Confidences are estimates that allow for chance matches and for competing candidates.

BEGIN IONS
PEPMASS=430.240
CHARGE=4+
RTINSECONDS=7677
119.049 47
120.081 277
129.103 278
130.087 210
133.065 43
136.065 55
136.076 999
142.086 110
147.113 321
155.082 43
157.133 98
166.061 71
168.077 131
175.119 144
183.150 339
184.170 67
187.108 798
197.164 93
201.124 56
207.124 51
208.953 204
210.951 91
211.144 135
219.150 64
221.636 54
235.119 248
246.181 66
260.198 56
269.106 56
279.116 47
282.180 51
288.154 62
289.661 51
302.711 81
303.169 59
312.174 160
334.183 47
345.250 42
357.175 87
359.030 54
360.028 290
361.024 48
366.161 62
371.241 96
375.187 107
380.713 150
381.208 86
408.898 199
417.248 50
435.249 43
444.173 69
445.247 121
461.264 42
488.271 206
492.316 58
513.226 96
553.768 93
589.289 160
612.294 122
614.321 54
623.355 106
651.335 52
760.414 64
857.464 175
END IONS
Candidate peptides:
* STK[Carboxymethyl]IYPLPHMFVVK, probability 70%
* anything else, probability 30%
Ions assigned: immonium Y 136.076, y1 147.113, y1-18 129.103, immonium F 120.081, y1-17 130.087, b4 488.271, y7 857.464, y6^2 380.713, int. PHMFV 612.294, b3 375.187, y5 623.355, int. PHMF 513.226, b3-18 357.175, y2 246.181, y6 760.414, int. PHM 366.161, y4 492.316, b5 651.335, y3 345.250

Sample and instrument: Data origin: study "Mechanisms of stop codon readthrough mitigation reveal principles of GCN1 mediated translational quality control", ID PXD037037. Species listed for the study: Caenorhabditis elegans and Homo sapiens. Proteolysis was carried out with trypsin. For these measurements the instrument was Q Exactive HF and fragmentation was done by HCD.